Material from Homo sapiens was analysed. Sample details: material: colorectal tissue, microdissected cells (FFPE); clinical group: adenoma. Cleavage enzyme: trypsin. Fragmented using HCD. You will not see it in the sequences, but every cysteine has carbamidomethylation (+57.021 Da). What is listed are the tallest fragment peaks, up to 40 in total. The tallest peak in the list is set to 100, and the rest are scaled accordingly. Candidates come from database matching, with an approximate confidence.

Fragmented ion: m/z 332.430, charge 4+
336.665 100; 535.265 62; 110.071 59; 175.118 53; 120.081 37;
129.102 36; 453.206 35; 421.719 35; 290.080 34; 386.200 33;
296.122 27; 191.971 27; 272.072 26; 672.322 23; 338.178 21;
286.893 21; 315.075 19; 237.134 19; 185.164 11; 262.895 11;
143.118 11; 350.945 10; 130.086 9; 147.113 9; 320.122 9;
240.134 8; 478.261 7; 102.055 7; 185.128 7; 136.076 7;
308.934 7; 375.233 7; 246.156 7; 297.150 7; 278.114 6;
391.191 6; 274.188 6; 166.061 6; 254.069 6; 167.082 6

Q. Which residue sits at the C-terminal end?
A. Arginine, written R.

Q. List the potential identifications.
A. NEKIAVHCTVR (very high)

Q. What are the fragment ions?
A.
102.055  imm E
110.071  imm H
175.118  y1
185.128  internal-IA
237.134  internal-VH
274.188  y2
336.665  y5^2+
375.233  y3
386.200  y6^2+
421.719  y7^2+
478.261  y8^2+
535.265  y4
672.322  y5

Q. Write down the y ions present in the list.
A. y1, y2, y3, y4, y5, y6, y7 and y8.

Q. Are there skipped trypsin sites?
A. 1; cleavage was missed after K3.

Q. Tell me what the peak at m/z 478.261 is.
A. The identity of the m/z 478.261 peak is y8^2+: the last 8 residues (IAVHCTVR), charge 2+.